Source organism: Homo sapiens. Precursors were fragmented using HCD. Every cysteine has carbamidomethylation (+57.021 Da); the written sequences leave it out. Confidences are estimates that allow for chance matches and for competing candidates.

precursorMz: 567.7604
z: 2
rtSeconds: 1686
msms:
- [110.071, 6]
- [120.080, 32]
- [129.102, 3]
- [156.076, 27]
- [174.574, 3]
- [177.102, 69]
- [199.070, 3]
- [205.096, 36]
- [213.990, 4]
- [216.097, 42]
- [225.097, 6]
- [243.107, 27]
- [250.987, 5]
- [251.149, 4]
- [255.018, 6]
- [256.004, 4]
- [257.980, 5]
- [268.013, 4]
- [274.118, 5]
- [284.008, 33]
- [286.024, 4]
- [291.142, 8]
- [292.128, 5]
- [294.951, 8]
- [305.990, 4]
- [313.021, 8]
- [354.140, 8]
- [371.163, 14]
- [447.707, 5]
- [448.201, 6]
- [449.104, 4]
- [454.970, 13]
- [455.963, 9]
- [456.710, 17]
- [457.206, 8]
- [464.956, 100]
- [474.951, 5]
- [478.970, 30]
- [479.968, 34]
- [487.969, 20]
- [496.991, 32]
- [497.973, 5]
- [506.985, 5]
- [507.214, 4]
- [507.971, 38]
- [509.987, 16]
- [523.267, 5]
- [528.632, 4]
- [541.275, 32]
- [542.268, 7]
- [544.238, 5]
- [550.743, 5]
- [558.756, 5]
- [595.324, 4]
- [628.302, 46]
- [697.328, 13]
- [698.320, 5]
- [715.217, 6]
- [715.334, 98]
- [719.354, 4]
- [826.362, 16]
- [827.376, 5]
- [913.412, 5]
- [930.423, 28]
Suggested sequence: GFSQSSGLQSH (99%)
Chemical formula: C47H71N15O18; Intensity explained: 53%; Stretches of unproven order: G1-F2, G7-L8
Peak assignments: 156.076 y1+; 243.107 y2+; 371.163 y3+; 541.275 y5+; 628.302 y6+; 715.334 y7+; 930.423 y9+; 205.096 b2+; 292.128 b3+; 507.214 b5+; 225.097 y2-H2O+; 354.140 y3-NH3+; 697.328 y7-H2O+; 826.362 y8-NH3+; 456.710 y9-H2O++; 457.206 y9-NH3++; 274.118 b3-H2O+; 177.102 a2+; 558.756 prec-H2O++; 216.097 int SQ; 110.071 imm. H; 120.080 imm. F